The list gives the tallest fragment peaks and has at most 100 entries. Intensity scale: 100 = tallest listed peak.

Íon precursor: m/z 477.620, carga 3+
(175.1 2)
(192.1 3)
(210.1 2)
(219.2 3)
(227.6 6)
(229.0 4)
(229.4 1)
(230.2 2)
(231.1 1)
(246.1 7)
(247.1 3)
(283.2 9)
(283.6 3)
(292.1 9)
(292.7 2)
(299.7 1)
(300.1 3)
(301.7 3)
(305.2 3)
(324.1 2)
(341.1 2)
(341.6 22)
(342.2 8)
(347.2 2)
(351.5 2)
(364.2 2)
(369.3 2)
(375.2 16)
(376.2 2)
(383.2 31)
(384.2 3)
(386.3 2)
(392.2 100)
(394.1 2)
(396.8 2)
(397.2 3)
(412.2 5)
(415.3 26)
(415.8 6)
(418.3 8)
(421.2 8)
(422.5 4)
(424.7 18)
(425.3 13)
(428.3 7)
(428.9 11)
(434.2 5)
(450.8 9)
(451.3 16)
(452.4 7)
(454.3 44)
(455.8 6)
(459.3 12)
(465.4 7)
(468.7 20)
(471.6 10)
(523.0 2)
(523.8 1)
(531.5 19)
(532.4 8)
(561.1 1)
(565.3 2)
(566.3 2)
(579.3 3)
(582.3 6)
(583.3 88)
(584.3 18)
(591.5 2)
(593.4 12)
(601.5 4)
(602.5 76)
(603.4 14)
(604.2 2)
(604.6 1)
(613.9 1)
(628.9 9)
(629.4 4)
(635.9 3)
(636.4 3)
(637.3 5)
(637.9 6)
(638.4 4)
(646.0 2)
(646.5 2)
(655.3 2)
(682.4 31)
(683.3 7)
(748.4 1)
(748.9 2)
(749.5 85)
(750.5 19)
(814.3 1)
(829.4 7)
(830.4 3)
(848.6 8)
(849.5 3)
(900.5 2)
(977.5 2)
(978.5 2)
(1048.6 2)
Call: [TMTpro]-LLAFVEAHAR (99%)
Mods: a TMTpro tag on the N-terminus
Monoisotopic mass: 1429.8366 Da
Intensity explained: 61%
Backbone bonds with an ion: 9 of 9
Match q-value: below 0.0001
Neutral mass: 1429.838 Da
Residues whose order the peaks leave open: none
Fragment ions: 583.3 (y5); 749.5 (b4); 602.5 (b3); 454.3 (y4); 383.2 (y3); 682.4 (y6); 415.3 (y7²⁺); 341.6 (y6²⁺); 750.5 (b4 iso1); 531.5 (b2); 584.3 (y5 iso1); 424.7 (b5²⁺); 603.4 (b3 iso1); 593.4 (b8²⁺); 471.6 (parent-H2O³⁺); 283.2 (y5-H2O²⁺); 450.8 (y8²⁺); 292.1 (y5²⁺); 628.9 (b9²⁺); 418.3 (b1); 848.6 (b5); 532.4 (b2 iso1); 829.4 (y7); 683.3 (y6 iso1); 849.5 (b5 iso1); 384.2 (y3 iso1); 830.4 (y7 iso1); 565.3 (y5-H2O); 175.1 (y1); 1048.6 (b7); 900.5 (y8)

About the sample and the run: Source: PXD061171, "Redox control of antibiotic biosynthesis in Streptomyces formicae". The sample is from Streptomyces formicae. Recorded for this sample: material: whole-cell biomass; medium: SFM agar; time: 5 days growth. The protease here was trypsin. Instrument: Orbitrap Eclipse; fragmentation: CID. The fragment scans are low resolution (about ±0.5 m/z).